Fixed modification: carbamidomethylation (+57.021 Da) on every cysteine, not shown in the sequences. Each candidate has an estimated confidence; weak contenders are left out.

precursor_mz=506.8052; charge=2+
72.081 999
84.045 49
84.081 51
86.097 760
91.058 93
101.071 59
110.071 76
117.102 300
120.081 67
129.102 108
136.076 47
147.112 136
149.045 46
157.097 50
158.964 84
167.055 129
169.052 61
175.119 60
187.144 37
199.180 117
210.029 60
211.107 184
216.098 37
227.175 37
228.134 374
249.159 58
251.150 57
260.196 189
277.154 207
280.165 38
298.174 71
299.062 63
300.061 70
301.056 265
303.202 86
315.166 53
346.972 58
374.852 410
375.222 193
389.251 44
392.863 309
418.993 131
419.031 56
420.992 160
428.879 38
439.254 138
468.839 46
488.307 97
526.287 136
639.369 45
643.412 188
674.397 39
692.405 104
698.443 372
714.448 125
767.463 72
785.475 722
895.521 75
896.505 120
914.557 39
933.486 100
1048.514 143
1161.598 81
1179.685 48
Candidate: VQSPLLDLK
Match confidence: high, 99%
Competing matches: none close
Modifications: none; Theoretical neutral mass: 1011.5964 Da; Intensity explained: 55%; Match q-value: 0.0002; Measured neutral mass: 1011.596 Da; Residues the ladder does not order: V1-Q2, P4-L5
Fragment ions:
72.081 999 immonium V
84.045 49 immonium Q-NH3
84.081 51 immonium K-NH3
86.097 760 immonium L/I
91.058 93 unassigned
101.071 59 immonium Q
110.071 76 unassigned
117.102 300 unassigned
120.081 67 unassigned
129.102 108 y1-H2O
136.076 47 unassigned
147.112 136 y1
149.045 46 unassigned
157.097 50 unassigned
158.964 84 unassigned
167.055 129 unassigned
169.052 61 unassigned
175.119 60 unassigned
187.144 37 unassigned
199.180 117 int. LL-CO
210.029 60 unassigned
211.107 184 b2-NH3
216.098 37 int. QS
227.175 37 int. LL
228.134 374 b2
249.159 58 unassigned
251.150 57 unassigned
260.196 189 y2
277.154 207 unassigned
280.165 38 int. SPL-H2O
298.174 71 int. SPL
299.062 63 unassigned
300.061 70 unassigned
301.056 265 unassigned
303.202 86 unassigned
315.166 53 b3
346.972 58 unassigned
374.852 410 unassigned
375.222 193 y3
389.251 44 unassigned
392.863 309 unassigned
418.993 131 unassigned
419.031 56 unassigned
420.992 160 unassigned
428.879 38 unassigned
439.254 138 int. PLLD
468.839 46 unassigned
488.307 97 y4
526.287 136 unassigned
639.369 45 unassigned
643.412 188 unassigned
674.397 39 unassigned
692.405 104 unassigned
698.443 372 y6
714.448 125 unassigned
767.463 72 y7-H2O
785.475 722 y7
895.521 75 y8-H2O
896.505 120 y8-NH3
914.557 39 unassigned
933.486 100 unassigned
1048.514 143 unassigned
1161.598 81 unassigned
1179.685 48 unassigned

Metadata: This sample is of Nitrososphaera viennensis EN76 origin. Conditions of this sample: strain: EN76; material: membrane fraction; medium: freshwater medium with ammonium chloride and pyruvate; setting: continuous bioreactor culture; extract: n-dodecyl-beta-D-maltoside solubilised membrane proteins, gel bands. The digest was prepared with trypsin. Acquisition was done on Q Exactive HF. Charge deconvolution was applied to those fragments whose charge was readable.